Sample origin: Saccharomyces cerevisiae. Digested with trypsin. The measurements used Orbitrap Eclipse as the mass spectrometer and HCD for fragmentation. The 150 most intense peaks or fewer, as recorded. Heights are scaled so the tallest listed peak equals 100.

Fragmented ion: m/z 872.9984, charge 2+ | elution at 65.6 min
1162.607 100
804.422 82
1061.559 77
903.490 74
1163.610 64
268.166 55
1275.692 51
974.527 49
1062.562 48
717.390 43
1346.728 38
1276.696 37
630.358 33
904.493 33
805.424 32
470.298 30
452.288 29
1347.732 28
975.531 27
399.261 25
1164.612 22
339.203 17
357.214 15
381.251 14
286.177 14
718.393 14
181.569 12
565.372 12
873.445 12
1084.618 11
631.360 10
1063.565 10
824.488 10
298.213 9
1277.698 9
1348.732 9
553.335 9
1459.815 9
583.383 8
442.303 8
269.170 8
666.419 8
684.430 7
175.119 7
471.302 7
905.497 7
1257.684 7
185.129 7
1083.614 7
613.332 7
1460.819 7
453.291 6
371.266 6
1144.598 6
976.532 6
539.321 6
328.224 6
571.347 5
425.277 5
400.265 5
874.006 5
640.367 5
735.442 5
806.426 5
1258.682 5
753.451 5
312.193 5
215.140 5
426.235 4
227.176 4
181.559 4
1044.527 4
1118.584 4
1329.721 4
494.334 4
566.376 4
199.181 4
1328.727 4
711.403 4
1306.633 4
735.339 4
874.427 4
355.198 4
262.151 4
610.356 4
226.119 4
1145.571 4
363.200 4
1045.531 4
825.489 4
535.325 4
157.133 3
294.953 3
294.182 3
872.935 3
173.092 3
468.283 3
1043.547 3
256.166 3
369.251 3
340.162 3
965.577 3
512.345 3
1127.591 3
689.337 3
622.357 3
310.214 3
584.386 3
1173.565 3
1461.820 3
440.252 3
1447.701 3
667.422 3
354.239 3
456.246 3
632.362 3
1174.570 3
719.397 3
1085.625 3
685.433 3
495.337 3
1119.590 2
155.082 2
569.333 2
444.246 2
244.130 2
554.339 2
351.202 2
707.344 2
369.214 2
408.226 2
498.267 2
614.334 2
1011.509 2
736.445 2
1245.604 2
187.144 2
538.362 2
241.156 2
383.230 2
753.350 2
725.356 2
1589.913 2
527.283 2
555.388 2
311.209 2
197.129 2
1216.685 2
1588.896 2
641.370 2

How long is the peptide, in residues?
17 residues in total.

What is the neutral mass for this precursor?
The calculation (m/z − 1.00728) × 2 returns 1743.982 Da.

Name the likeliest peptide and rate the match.
* ATILALTSAVSSPK(+42.01)TSR: 99%

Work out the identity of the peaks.
b2-H2O (155.082); internal LA-CO (157.133); b2 (173.092); y1 (175.119); internal LA (185.129); internal TI-CO (187.144); internal TI-H2O (197.129); internal IL-CO (199.181); internal TI (215.140); internal IL (227.176); y2 (262.151); b3-H2O (268.166); b3-H2O isotope (269.170); b3 (286.177); internal ILA (298.213); internal TIL-H2O (310.214); internal TIL (328.224); internal PK(+42.01)T-H2O (351.202); internal SPK(+42.01) (355.198); y3 (363.200); internal PK(+42.01)T (369.214); a4 (371.266); b4-H2O (381.251); b4 (399.261); b4 isotope (400.265); a5 (442.303); b5-H2O (452.288); b5-H2O isotope (453.291); internal SPK(+42.01)T (456.246); b5 (470.298); b5 isotope (471.302); a6 (555.388); b6-H2O (565.372); b6-H2O isotope (566.376); b6 (583.383); b6 isotope (584.386); y5-NH3 (613.332); y5-NH3 isotope (614.334); y5 (630.358); y5 isotope (631.360); y5 2nd isotope (632.362); b7-H2O (666.419); b7-H2O isotope (667.422); b7 (684.430); b7 isotope (685.433); y6 (717.390); y6 isotope (718.393); y6 2nd isotope (719.397); b8-H2O (753.451); y7 (804.422); y7 isotope (805.424); y7 2nd isotope (806.426); b9-H2O (824.488); b9-H2O isotope (825.489); y8 (903.490); y8 isotope (904.493); y8 2nd isotope (905.497); y9 (974.527); y9 isotope (975.531); y9 2nd isotope (976.532); y10-H2O (1043.547); y10-NH3 (1044.527); y10-NH3 isotope (1045.531); y10 (1061.559); y10 isotope (1062.562); y10 2nd isotope (1063.565); y11-H2O (1144.598); y11-NH3 (1145.571); y11 (1162.607); y11 isotope (1163.610); y11 2nd isotope (1164.612); y12-H2O (1257.684); y12-H2O isotope (1258.682); y12 (1275.692); y12 isotope (1276.696); y12 2nd isotope (1277.698); y13-H2O (1328.727); y13-H2O isotope (1329.721); y13 (1346.728); y13 isotope (1347.732); y13 2nd isotope (1348.732); y14 (1459.815); y14 isotope (1460.819); y14 2nd isotope (1461.820)

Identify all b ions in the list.
b2, b3, b4, b5, b6 and b7.

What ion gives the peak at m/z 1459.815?
The peak at m/z 1459.815 is assigned to y14, which represents the last 14 residues (LALTSAVSSPKTSR), charge 1+.

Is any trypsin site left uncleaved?
No, none.

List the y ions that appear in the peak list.
y1, y2, y3, y5, y6, y7, y8, y9, y10, y11, y12, y13 and y14.